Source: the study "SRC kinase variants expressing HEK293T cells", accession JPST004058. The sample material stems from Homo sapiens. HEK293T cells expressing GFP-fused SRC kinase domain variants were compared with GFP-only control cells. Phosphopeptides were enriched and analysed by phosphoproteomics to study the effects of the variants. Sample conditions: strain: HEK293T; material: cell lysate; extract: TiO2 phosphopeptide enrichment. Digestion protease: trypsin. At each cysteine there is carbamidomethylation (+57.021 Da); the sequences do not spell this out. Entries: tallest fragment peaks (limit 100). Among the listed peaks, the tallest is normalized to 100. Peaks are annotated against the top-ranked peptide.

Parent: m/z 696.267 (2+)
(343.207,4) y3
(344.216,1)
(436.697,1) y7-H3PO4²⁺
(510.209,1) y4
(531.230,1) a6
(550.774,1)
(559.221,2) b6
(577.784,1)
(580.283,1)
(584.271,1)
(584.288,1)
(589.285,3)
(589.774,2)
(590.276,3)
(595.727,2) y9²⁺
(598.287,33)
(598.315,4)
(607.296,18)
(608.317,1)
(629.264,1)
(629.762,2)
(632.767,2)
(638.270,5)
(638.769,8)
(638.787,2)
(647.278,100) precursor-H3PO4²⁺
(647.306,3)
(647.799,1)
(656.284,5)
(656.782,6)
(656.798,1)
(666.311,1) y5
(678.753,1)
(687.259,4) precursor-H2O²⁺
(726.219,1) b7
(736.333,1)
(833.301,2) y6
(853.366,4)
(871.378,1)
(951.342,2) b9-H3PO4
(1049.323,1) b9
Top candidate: GGSGYHS[Phospho]RS[Phospho]PAR
Confidence: 0.95
Matched intensity: 52% | Cleavages seen: 5 of 11 | Protein match: Serine/arginine repetitive matrix protein 2 (SRRM2, Q9UQ35) | Protein's organism: Homo sapiens | Precursor neutral mass: 1390.519 Da